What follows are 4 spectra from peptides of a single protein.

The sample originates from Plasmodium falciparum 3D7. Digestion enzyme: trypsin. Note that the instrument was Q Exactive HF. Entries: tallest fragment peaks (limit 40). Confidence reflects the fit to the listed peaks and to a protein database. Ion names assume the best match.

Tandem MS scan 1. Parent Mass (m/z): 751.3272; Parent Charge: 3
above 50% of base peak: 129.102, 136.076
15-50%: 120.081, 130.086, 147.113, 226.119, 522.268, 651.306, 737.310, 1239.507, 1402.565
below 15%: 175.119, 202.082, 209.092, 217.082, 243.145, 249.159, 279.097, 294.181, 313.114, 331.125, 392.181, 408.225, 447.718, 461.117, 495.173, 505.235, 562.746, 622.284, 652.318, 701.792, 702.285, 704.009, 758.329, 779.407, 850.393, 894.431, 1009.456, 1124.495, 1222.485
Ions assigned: y1-H2O 129.102; immonium Y 136.076; y5 522.268; b6 737.310; y6 651.306; immonium F 120.081; y11 1239.507; y12 1402.565; y1 147.113; b2-NH3 226.119; y1-NH3 130.086; y7 779.407; y2 294.181; int. NS 202.082; b7 850.393; int. NSE 331.125; y12²⁺ 701.792; int. YD 279.097; int. YDL 392.181; y8²⁺ 447.718; int. SEYD 495.173; b2 243.145; int. SE 217.082; y8 894.431; y10 1124.495; int. NSE-H2O 313.114; y9 1009.456; y13²⁺ 758.329; y3 408.225; y10²⁺ 562.746; y9²⁺ 505.235; y11-NH3 1222.485; int. DDDD 461.117; b5 622.284
What it could be:
1. KNSEYDLYDDDDKEGGNFK [0.99]

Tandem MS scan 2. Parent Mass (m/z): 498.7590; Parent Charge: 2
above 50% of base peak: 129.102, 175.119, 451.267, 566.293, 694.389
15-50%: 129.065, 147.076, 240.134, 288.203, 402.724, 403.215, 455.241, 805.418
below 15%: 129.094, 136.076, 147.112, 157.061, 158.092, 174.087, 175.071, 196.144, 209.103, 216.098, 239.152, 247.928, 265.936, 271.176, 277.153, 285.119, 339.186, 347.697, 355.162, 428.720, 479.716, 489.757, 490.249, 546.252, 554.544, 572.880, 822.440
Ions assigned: y5 694.389; y4 566.293; y3 451.267; y1 175.119; y6-H2O²⁺ 402.724; y6-NH3²⁺ 403.215; a2 147.076; y7²⁺ 455.241; y2 288.203; y6-NH3 805.418; y6 822.440; int. SQ 216.098; b2 175.071; prec-NH3²⁺ 490.249; y1-NH3 158.092; prec-H2O²⁺ 489.757; y5-NH3²⁺ 339.186; y2-NH3 271.176; immonium Y 136.076; b3-H2O 285.119; b6²⁺ 355.162; b2-H2O 157.061; y5²⁺ 347.697; int. YI 277.153; b5 546.252
What it could be:
1. SSQKDYIR [0.99]

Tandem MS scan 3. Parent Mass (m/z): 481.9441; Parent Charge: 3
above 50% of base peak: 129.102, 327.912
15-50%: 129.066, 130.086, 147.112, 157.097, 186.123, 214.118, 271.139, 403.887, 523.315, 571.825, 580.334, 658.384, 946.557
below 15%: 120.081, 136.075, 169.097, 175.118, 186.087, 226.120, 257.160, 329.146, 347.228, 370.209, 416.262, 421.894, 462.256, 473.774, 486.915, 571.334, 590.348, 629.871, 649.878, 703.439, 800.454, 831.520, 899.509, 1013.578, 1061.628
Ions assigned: y1-H2O 129.102; y1 147.112; b2 129.066; y1-NH3 130.086; y12²⁺ 658.384; int. VN-CO 186.123; y8 946.557; y10²⁺ 580.334; int. GVN 271.139; int. GV 157.097; int. VN 214.118; y10-NH3²⁺ 571.825; y9²⁺ 523.315; y3 347.228; y6 703.439; int. NVD 329.146; b3 186.087; y5 590.348; y7 831.520; y12-NH3²⁺ 649.878; y4 462.256; y7²⁺ 416.262; y8²⁺ 473.774; y11²⁺ 629.871; int. GVNV 370.209; y10-H2O²⁺ 571.334
What it could be:
1. GAGVNVDKIKDSIK [0.99]

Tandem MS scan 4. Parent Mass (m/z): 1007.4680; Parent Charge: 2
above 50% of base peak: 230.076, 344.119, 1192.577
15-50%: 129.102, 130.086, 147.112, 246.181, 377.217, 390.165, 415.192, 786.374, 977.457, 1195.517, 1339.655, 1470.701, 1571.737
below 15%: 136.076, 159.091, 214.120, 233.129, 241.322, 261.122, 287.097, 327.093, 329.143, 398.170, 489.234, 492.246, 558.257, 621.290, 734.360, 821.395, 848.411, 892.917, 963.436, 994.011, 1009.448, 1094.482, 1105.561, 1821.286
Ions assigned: b4 344.119; b2 230.076; y10 1192.577; y1-H2O 129.102; y1-NH3 130.086; y1 147.112; y13 1571.737; y11 1339.655; y2 246.181; y12 1470.701; y3 377.217; y8 977.457; y13²⁺ 786.374; b4-NH3 327.093; y4 492.246; b3 287.097; int. DGGV 329.143; y9 1105.561; y5 621.290; int. GGV 214.120
What it could be:
1. NDGGVTMFSKDQLEDMVK [0.99]

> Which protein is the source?
Translocon component PTEX150 (PF3D7_1436300, Q8ILA1).

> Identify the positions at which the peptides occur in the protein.
GAGVNVDKIKDSIK (299-312), SSQKDYIR (596-603), KNSEYDLYDDDDKEGGNFK (815-833), NDGGVTMFSKDQLEDMVK (893-910).

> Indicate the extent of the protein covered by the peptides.
59 of 993 residues; coverage 6%.